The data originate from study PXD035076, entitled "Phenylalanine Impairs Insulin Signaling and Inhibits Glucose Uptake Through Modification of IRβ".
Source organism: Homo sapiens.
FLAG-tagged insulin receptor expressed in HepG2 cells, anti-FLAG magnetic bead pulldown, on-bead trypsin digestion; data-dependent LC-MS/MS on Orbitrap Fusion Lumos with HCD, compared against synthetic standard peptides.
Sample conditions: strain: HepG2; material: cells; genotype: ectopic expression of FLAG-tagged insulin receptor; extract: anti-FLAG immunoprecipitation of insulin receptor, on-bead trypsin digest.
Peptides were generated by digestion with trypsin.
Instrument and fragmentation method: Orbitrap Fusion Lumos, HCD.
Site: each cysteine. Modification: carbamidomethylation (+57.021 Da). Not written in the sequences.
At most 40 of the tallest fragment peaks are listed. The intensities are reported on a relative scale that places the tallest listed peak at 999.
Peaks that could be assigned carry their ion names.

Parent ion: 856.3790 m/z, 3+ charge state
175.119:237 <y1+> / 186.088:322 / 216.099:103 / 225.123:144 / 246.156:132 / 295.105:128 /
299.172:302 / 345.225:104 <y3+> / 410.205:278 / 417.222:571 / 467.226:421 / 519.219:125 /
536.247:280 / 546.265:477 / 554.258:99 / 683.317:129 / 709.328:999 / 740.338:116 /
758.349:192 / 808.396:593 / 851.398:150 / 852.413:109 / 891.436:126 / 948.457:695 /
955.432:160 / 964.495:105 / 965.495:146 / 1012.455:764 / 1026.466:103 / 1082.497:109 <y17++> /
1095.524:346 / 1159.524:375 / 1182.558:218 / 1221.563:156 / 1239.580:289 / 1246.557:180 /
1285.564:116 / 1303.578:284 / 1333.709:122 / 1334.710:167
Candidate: DCQLNAHKDHQY(+79.97)QFLEDAVR
Match confidence: 0.25
Neutral mass: 2566.115 Da